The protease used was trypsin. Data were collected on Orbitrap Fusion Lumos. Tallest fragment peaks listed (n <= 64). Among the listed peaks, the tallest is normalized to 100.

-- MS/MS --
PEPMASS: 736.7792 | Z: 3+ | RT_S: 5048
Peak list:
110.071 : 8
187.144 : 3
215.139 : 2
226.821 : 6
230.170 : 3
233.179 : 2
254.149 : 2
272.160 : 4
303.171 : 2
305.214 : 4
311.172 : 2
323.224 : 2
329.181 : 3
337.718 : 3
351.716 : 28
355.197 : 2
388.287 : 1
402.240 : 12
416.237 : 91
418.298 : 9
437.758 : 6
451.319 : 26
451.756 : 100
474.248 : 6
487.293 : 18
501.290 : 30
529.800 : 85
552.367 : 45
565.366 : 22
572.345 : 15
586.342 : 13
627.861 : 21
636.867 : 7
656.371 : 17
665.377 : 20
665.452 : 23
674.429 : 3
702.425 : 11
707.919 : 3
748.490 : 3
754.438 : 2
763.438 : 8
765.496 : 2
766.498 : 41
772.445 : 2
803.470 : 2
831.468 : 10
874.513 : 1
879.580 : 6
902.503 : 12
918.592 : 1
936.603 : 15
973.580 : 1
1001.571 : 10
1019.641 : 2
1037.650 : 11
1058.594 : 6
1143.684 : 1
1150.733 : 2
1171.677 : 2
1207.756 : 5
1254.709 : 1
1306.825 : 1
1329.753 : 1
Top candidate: [TMTpro]-LFHEAVGLTGITLTK[TMTpro] (99%)
Calculated mass: 2207.3175 Da
Precursor error: -0.8 ppm
Share of listed intensity explained: 89%
Observed mass: 2207.316 Da
Identified fragments:
b5 2+	451.756
b4 2+	416.237
b7 2+	529.800
y2	552.367
y4	766.498
b6 2+	501.290
b3 2+	351.716
y1	451.319
y3	665.452
b2	565.366
b9-H2O 2+	627.861
b10 2+	665.377
b10-H2O 2+	656.371
y6	936.603
b8 2+	586.342
b5	902.503
y7	1037.650
b3	702.425
b6	1001.571
b4	831.468
b1	418.298
b12-H2O 2+	763.438
immonium H	110.071
b9 2+	636.867
b7	1058.594
y5	879.580
y9	1207.756
int GLT	272.160
intact tag	305.214
a3	674.429
y4-H2O	748.490
int GLTG	329.181
int LT-CO	187.144
b8	1171.677
int LT	215.139
int GLT-H2O	254.149
b12 2+	772.445
a4	803.470
y8	1150.733
y7-H2O	1019.641
b9-H2O	1254.709
b10	1329.753
a8	1143.684
a6	973.580
y10	1306.825
y6-H2O	918.592
a5	874.513